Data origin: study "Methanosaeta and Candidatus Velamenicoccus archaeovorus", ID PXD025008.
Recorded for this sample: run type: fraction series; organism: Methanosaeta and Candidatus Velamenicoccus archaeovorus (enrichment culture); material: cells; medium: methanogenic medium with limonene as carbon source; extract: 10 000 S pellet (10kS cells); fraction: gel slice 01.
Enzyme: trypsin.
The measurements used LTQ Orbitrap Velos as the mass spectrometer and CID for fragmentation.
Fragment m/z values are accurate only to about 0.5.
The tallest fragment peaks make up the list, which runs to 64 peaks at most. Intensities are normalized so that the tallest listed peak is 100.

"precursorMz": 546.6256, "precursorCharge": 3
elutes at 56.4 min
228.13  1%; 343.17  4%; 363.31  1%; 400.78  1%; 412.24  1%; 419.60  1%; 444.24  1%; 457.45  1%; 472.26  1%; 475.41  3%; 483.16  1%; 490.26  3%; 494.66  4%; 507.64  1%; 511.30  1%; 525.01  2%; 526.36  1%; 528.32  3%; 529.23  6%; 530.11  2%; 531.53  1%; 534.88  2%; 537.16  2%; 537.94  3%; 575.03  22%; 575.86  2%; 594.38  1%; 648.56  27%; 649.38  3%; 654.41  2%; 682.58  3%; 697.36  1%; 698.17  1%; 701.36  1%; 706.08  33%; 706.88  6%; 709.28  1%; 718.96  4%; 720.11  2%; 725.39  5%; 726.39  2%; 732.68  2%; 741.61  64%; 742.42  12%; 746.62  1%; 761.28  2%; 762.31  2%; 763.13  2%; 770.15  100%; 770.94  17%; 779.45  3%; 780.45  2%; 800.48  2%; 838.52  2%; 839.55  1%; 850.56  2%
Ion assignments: 654.41 (y5); 725.39 (y6); 575.03 (y10(2+)); 648.56 (y11(2+)); 706.08 (y12(2+)); 741.61 (y13(2+)); 770.15 (y14(2+)); 343.17 (b4); 490.26 (b5); 800.48 (b8); 682.58 (b13(2+)); 726.39 (y6 iso1)
Possible sequences:
  VGADFPNVLAEIHQK (confidence 99%)
Modified residues: none
Share of listed intensity explained: 70%
Cleavages seen: 9 of 14
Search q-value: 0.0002
Measured neutral mass: 1636.855 Da
Residues whose order the peaks leave open: P6-V8, E11-H13, Q14-K15